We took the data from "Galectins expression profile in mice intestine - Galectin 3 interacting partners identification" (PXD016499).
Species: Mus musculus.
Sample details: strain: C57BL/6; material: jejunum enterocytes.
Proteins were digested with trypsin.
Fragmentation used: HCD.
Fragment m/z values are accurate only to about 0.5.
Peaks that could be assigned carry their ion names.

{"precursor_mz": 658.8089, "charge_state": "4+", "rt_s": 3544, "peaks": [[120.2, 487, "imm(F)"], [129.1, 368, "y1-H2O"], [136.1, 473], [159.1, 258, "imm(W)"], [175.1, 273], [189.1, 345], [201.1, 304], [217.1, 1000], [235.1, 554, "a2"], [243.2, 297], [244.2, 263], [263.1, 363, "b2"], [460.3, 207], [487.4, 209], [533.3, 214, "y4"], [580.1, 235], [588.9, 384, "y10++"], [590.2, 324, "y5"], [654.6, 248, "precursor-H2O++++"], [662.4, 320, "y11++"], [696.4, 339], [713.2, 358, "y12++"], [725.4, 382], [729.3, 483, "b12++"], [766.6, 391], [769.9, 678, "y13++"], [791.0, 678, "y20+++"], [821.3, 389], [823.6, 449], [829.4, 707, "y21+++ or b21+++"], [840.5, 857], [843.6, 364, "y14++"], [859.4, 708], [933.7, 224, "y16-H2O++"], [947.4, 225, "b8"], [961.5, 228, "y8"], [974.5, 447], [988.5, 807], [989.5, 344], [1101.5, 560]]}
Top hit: FDGWDKVVFNTM[Oxidation]QSGQWGKEEK, high, 90%
Chemical formula: C118H170N30O37S
Bonds covered: 9 of 21
Organism: Mus musculus